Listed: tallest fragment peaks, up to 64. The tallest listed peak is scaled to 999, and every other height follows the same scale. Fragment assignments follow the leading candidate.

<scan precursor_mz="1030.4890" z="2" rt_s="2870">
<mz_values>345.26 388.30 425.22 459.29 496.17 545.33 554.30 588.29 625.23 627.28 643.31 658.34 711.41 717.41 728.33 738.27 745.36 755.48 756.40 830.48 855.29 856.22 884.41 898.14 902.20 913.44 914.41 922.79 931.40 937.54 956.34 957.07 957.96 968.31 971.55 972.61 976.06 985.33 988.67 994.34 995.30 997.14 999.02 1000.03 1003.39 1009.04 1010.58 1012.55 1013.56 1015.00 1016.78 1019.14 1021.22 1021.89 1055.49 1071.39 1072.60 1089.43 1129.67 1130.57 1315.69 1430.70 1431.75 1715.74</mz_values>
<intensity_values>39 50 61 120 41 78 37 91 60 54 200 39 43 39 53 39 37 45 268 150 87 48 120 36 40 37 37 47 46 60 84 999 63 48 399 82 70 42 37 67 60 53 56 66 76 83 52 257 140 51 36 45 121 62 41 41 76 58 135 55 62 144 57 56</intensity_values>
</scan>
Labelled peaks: {"y3+ +VAR": 345.26, "y5+ +TV": 545.33, "y9+": 971.55, "y10+ +T": 1072.60, "y11+ +G": 1129.67, "y13+ +GE": 1315.69, "y14+ +N[Deamidated]": 1430.70, "y18++": 937.54, "b7+": 745.36, "b9+ +GE": 931.40, "b11+ +GT": 1089.43, "b17+": 1715.74, "y10-NH3+": 1055.49, "b7-NH3+": 728.33, "b9-H2O+": 913.44, "b11-H2O+": 1071.39, "a7+": 717.41, "precursor-H2O++": 1021.22, "y9+ iso1": 972.61, "y11+ iso1": 1130.57, "y14+ iso1": 1431.75}
Proposed sequence: VSAENEN[Deamidated]GEGTPSEITVVAR - firm
PTMs: deamidation on N7 | Molecular formula: C84H138N24O36 | Bond coverage: 8 of 19 | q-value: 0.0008 | Observed mass: 2058.963 Da | Stretches of unproven order: V1-S2, A3-E6, G8-E9, P12-I15, T16-V17, V18-R20

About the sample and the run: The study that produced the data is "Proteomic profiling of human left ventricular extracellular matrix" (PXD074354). The material is from Homo sapiens. Recorded for this sample: material: decellularized left ventricular extracellular matrix (pooled). The protease used was trypsin. The instrument was LTQ Orbitrap, and the fragmentation method was CID. Fragment tolerance: 0.5 m/z.